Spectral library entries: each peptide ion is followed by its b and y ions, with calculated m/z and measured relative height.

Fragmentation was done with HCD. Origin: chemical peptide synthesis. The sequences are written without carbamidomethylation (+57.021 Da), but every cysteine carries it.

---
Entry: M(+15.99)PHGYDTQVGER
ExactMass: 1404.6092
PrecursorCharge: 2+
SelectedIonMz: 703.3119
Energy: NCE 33
mass: [175.12, 245.10, 361.18, 382.15, 460.25, 581.27, 588.31, 629.79, 689.36, 804.38, 967.45, 1024.47, 1161.53, 1258.58]
h: [60, 30, 40, 40, 20, 999, 20, 40, 120, 70, 120, 390, 120, 20]
ion: ["y1+", "b2+", "y3+", "b3+", "y4+", "y10++", "y5+", "y11++", "y6+", "y7+", "y8+", "y9+", "y10+", "y11+"]

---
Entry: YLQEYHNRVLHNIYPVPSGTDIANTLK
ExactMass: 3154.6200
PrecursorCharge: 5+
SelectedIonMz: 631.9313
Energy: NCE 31
mass: [147.11, 260.20, 277.15, 330.21, 361.24, 405.21, 475.29, 485.25, 523.26, 546.32, 558.80, 560.96, 602.30, 615.31, 647.66, 659.41, 680.69, 727.37, 774.44, 784.39, 840.93, 875.48, 922.47, 932.50, 970.99, 1019.54, 1020.53, 1116.59, 1316.67]
h: [130, 110, 180, 30, 90, 20, 220, 30, 619, 999, 200, 519, 20, 290, 80, 470, 60, 240, 500, 989, 809, 120, 809, 110, 100, 120, 599, 70, 70]
ion: ["y1+", "y2+", "b2+", "y6++", "y3+", "b3+", "y4+", "b11+++", "b12+++", "y5+", "y11++", "b13+++", "b9++", "b14+++", "b15+++", "y6+", "b16+++", "b11++", "y7+", "b12++", "b13++", "y8+", "b14++", "y9+", "b15++", "y10+", "b16++", "y11+", "b10+"]

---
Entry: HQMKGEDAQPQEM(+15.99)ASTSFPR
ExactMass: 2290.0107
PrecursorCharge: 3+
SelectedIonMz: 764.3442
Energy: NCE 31
mass: [175.12, 266.12, 272.17, 356.17, 397.17, 413.68, 419.24, 449.20, 506.27, 513.23, 525.26, 561.75, 585.27, 607.32, 625.78, 633.79, 690.30, 694.35, 711.32, 763.82, 765.39, 799.34, 826.35, 897.39, 912.42, 1010.43, 1013.45, 1025.45, 1041.47, 1169.53, 1250.56, 1266.58]
h: [20, 150, 120, 30, 60, 30, 40, 30, 70, 160, 30, 60, 10, 110, 110, 999, 70, 220, 60, 20, 420, 20, 70, 110, 150, 20, 20, 569, 230, 60, 30, 280]
ion: ["y1+", "b2+", "y2+", "b6++", "b3+", "b7++", "y3+", "b8++", "y4+", "b9++", "b4+", "b10++", "y10++", "y5+", "b11++", "y11++", "b12++", "y6+", "b6+", "b13++", "y7+", "b14++", "b7+", "b8+", "y8+", "b18++", "y18++", "b9+", "y9+", "y10+", "b11+", "y11+"]

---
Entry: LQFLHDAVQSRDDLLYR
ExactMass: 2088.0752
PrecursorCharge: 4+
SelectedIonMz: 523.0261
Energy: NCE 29
mass: [175.12, 242.15, 320.18, 338.18, 377.70, 389.22, 413.22, 451.27, 509.25, 519.27, 529.93, 564.35, 567.63, 583.30, 616.65, 632.84, 659.34, 668.35, 679.38, 725.87, 794.40, 825.43, 850.94]
h: [73, 272, 36, 36, 18, 54, 18, 36, 36, 127, 890, 91, 218, 200, 999, 145, 327, 291, 73, 599, 454, 36, 109]
ion: ["y1+", "b2+", "b5++", "y2+", "b6++", "b3+", "b7++", "y3+", "b13+++", "y8++", "y13+++", "y4+", "y14+++", "y9++", "y15+++", "y10++", "y16+++", "y11++", "y5+", "y12++", "y6+", "b7+", "y14++"]

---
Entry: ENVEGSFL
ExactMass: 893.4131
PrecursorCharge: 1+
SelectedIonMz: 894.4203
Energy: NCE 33
mass: [132.10, 244.09, 279.17, 343.16, 366.20, 423.22, 472.20, 529.23, 552.27, 616.26, 651.33, 763.33]
h: [10, 999, 280, 490, 30, 20, 100, 60, 70, 110, 30, 20]
ion: ["y1+", "b2+", "y2+", "b3+", "y3+", "y4+", "b4+", "b5+", "y5+", "b6+", "y6+", "b7+"]

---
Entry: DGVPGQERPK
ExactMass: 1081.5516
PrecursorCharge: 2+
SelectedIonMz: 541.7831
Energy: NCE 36
mass: [173.06, 244.17, 272.12, 329.19, 357.70, 400.27, 406.22, 455.76, 529.31, 657.37, 714.39, 811.44]
h: [70, 30, 60, 10, 20, 60, 999, 10, 60, 80, 350, 989]
ion: ["b2+", "y2+", "b3+", "y5++", "y6++", "y3+", "y7++", "y8++", "y4+", "y5+", "y6+", "y7+"]

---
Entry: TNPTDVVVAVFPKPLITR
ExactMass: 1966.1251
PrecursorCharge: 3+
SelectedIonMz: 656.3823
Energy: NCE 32
mass: [175.12, 216.10, 276.17, 300.20, 313.15, 389.25, 412.77, 414.20, 486.31, 535.84, 571.36, 599.39, 620.89, 670.43, 719.96, 727.48, 777.47, 824.54, 828.00, 876.52, 971.60, 1070.67, 1141.71, 1240.78, 1339.85]
h: [62, 999, 31, 16, 16, 31, 156, 94, 172, 62, 187, 265, 328, 375, 172, 31, 406, 546, 343, 905, 312, 156, 219, 156, 47]
ion: ["y1+", "b2+", "y2+", "y5++", "b3+", "y3+", "y7++", "b4+", "y8++", "y9++", "y10++", "y5+", "y11++", "y12++", "y13++", "y6+", "y14++", "y7+", "y15++", "y16++", "y8+", "y9+", "y10+", "y11+", "y12+"]

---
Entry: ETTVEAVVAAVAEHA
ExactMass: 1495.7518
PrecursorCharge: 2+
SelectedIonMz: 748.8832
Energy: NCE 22
mass: [227.11, 231.10, 332.15, 356.16, 427.19, 431.21, 526.26, 560.26, 597.30, 631.29, 633.84, 668.34, 704.36, 730.36, 767.40, 829.43, 866.47, 900.47, 937.51, 971.50, 1066.55, 1070.57, 1165.62, 1266.67]
h: [60, 90, 190, 90, 460, 250, 340, 170, 549, 220, 130, 939, 150, 320, 999, 220, 619, 170, 619, 100, 939, 80, 180, 90]
ion: ["y2+", "b2+", "b3+", "y3+", "y4+", "b4+", "y5+", "b5+", "y6+", "b6+", "y13++", "y7+", "b14++", "b7+", "y8+", "b8+", "y9+", "b9+", "y10+", "b10+", "y11+", "b11+", "y12+", "y13+"]

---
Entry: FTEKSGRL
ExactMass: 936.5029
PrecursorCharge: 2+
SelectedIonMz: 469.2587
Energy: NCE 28
mass: [249.12, 280.68, 345.20, 395.72, 403.71, 432.26, 560.35, 689.39, 790.44]
h: [285, 48, 190, 951, 190, 571, 571, 999, 238]
ion: ["b2+", "y5++", "y6++", "y7++", "b7++", "y4+", "y5+", "y6+", "y7+"]

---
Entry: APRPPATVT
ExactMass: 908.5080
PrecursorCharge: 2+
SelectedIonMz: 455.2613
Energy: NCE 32
mass: [120.07, 169.10, 219.13, 260.16, 295.67, 325.20, 346.20, 395.73, 422.25, 519.30, 585.32, 590.34, 691.39, 741.43, 790.46, 838.48]
h: [310, 10, 120, 20, 30, 90, 80, 20, 20, 20, 20, 260, 999, 20, 250, 10]
ion: ["y1+", "b2+", "y2+", "b5++", "b6++", "b3+", "b7++", "b8++", "b4+", "b5+", "y6+", "b6+", "b7+", "y7+", "b8+", "y8+"]